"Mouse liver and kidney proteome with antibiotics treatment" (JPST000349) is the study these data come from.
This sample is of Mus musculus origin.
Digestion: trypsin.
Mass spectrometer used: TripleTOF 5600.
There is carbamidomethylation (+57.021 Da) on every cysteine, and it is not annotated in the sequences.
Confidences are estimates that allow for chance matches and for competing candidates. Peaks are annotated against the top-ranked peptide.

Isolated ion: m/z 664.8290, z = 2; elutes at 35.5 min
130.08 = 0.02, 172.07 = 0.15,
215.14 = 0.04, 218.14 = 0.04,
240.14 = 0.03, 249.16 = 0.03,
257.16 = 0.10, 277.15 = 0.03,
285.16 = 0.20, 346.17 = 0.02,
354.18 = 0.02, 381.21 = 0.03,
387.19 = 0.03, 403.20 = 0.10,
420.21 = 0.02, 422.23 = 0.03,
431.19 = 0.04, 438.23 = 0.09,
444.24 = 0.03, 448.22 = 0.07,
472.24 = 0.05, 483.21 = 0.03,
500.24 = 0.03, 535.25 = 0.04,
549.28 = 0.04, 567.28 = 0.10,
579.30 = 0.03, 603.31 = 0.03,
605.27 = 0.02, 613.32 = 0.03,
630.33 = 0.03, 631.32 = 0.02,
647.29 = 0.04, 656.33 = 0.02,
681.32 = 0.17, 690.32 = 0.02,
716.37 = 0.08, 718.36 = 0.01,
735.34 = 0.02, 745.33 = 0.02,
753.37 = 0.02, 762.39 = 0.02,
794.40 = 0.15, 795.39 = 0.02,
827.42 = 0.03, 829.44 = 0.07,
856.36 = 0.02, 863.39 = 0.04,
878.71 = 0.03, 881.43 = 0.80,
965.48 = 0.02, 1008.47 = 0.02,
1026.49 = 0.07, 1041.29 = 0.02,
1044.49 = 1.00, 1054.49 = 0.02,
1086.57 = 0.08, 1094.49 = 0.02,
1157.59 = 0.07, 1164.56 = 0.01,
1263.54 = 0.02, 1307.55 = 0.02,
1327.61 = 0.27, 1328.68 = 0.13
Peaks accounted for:
* 381.21 = y3 +YAK
* 438.23 = y4 +G
* 567.28 = y5 +E
* 681.32 = y6 +N
* 794.40 = y7 +L
* 881.43 = y8 +S
* 1044.49 = y9 +Y
* 1157.59 = y10 +I
* 579.30 = y10^2
* 172.07 = b2 +GN
* 285.16 = b3 +I
* 448.22 = b4 +Y
* 535.25 = b5 +S
* 762.39 = b7 +LN
* 549.28 = y5-H2O
* 1026.49 = y9-H2O
* 431.19 = b4-NH3
* 630.33 = b6-H2O
* 1094.49 = b10-NH3
* 257.16 = a3
* 277.15 = int IY
Plausible peptides: {"GNIYSLNEGYAK": "confident"}
Molecular formula: C59H89N15O20 | Monoisotopic mass: 1327.6408 Da | Explained intensity: 67% | Backbone bonds with an ion: 8 of 11 | Precursor neutral mass: 1327.643 Da